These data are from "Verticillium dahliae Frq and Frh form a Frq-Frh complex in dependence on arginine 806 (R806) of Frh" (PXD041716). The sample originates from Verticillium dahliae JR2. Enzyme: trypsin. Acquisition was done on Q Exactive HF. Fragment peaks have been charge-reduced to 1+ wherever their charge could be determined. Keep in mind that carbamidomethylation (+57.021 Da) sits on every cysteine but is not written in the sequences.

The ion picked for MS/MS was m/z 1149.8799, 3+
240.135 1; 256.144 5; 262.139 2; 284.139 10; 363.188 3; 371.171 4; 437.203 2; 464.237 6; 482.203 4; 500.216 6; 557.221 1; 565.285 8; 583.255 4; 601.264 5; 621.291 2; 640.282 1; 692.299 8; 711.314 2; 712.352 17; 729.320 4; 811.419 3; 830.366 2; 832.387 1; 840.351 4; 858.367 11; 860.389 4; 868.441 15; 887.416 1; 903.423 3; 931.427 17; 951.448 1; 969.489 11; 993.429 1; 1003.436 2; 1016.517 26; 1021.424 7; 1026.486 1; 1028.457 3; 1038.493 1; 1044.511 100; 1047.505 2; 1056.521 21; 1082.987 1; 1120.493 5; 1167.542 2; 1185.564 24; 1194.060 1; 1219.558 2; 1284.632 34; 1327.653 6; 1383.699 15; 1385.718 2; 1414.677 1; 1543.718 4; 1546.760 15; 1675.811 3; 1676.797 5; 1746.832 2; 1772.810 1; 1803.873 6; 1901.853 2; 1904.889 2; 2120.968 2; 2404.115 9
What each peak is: 262.139 = y2+ +DK | 363.188 = y3+ +T | 464.237 = y4+ +T | 565.285 = y5+ +T | 712.352 = y6+ +F | 811.419 = y7+ +V | 868.441 = y8+ +G | 969.489 = y9+ +T | 1056.521 = y10+ +S | 1185.564 = y11+ +E | 1284.632 = y12+ +V | 1383.699 = y13+ +V | 1546.760 = y14+ +Y | 1675.811 = y15+ +E | 1746.832 = y16+ +A | 1803.873 = y17+ +G | 2120.968 = y20+ +SET | 2404.115 = y22+ +PW | 692.299 = b5+ | 860.389 = b7+ +PA | 931.427 = b8+ +A | 1044.511 = b9+ +I | 1327.653 = b11+ +PW | 1414.677 = b12+ +S | 1543.718 = b13+ +E | 1772.810 = b16+ +TGA | 1901.853 = b17+ +E | 1167.542 = y11-H2O+ | 1194.060 = y22-NH3++ | 1016.517 = a9+ | 240.135 = int. PAA | 256.144 = int. PW-CO | 284.139 = int. PW | 371.171 = int. PWS | 500.216 = int. PWSE | 601.264 = int. PWSET
Peptide: YQERDPAAIPWSETGAEYVVESTGVFTTTDK (confidence 99%)
Monoisotopic mass: 3446.6154 Da
Share of listed intensity explained: 84%
Cleavages seen: 23 of 30
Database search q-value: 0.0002
Termini: one end was not made by the enzyme
Stretches of unproven order: Y1-D5, P6-A7, P10-W11, D30-K31